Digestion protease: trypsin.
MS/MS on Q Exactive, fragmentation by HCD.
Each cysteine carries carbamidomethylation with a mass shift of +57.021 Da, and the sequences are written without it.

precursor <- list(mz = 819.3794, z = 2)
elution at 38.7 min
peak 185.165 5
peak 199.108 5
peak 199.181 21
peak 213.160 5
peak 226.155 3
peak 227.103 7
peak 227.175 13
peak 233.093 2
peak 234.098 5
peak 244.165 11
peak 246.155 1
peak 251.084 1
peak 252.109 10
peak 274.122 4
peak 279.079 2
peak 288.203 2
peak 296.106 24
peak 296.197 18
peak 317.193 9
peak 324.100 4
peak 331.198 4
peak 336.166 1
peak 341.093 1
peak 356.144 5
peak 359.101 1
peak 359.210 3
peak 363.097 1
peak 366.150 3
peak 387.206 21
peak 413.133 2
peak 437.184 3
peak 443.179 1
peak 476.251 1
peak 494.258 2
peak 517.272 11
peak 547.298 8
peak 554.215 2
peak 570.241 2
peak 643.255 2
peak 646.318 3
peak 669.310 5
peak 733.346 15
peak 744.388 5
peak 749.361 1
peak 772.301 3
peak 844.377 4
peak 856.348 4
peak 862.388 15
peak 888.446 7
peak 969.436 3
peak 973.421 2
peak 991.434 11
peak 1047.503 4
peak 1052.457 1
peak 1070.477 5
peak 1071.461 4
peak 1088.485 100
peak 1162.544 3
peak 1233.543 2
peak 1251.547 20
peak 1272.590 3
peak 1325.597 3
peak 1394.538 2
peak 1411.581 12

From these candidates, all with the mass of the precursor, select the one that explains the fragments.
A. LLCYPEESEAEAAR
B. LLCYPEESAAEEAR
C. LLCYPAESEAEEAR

Candidate A. Tally of matched b and y ions: 12 for A, 10 for B and 7 for C.

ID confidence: 99%
Annotation: 246.155 is y2; 317.193 is y3; 517.272 is y5; 646.318 is y6; 733.346 is y7; 862.388 is y8; 991.434 is y9; 1088.485 is y10; 1251.547 is y11; 1411.581 is y12; 227.175 is b2; 387.206 is b3; 844.377 is y8-H2O; 973.421 is y9-H2O; 1070.477 is y10-H2O; 1071.461 is y10-NH3; 1233.543 is y11-H2O; 199.181 is a2; 359.210 is a3; 199.108 is internal PE-CO; 227.103 is internal PE; 274.122 is internal LC; 296.106 is internal CY-CO; 324.100 is internal CY; 356.144 is internal PEE; 437.184 is internal LCY; 443.179 is internal PEES; 643.255 is internal PEESEA